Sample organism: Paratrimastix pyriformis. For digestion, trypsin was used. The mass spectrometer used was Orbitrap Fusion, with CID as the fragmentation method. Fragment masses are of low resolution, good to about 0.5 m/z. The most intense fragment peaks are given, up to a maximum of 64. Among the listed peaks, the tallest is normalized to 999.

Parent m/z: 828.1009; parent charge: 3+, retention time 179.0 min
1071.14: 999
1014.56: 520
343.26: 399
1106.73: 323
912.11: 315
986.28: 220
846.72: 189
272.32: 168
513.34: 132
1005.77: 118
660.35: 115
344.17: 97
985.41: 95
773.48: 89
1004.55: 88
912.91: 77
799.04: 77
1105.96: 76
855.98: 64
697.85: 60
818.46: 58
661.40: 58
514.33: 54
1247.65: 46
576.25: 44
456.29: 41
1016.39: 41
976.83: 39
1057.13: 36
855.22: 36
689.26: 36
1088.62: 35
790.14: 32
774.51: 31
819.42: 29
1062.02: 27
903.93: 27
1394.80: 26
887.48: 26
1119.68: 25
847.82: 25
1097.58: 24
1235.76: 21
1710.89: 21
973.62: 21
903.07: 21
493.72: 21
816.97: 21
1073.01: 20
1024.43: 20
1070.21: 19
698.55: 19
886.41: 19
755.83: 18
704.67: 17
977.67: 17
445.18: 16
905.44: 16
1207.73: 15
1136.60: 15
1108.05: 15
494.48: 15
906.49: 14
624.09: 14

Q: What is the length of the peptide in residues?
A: 21 amino acid residues.

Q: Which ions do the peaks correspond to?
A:
y2 +PR 272.32
y3 +A 343.26
y4 +I 456.29
y5 +G 513.34
y6 +F 660.35
y7 +L 773.48
y9 +SL 973.62
y10 +D 1088.62
y11 +F 1235.76
b4 576.25
b6 +LE 818.46
b7 +S 905.44
b8 +V 1004.55
b9 +D 1119.68
b10 +Q 1247.65
b11 +F 1394.80
b11²⁺ 697.85
b13²⁺ +DS 799.04
b15²⁺ +LL 912.11
b16²⁺ +F 985.41
b7-H2O 887.48
b14-H2O²⁺ 846.72
b15-H2O²⁺ 903.07
y5 iso1 514.33
y7 iso1 774.51
b6 iso1 819.42

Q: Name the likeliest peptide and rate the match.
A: (tmt)-SAGMLESVDQFDSLLFGIAPR
Certainty: very strong, 99%

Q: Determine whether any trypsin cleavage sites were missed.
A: None present.

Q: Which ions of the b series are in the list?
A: b4, b6, b7, b8, b9, b10, b11, b13, b15 and b16.

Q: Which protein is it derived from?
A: Narbonolide/10-deoxymethynolide synthase PikA1 (PAPYR_8948, A0ABQ8U9J5), residues 13709 to 13729.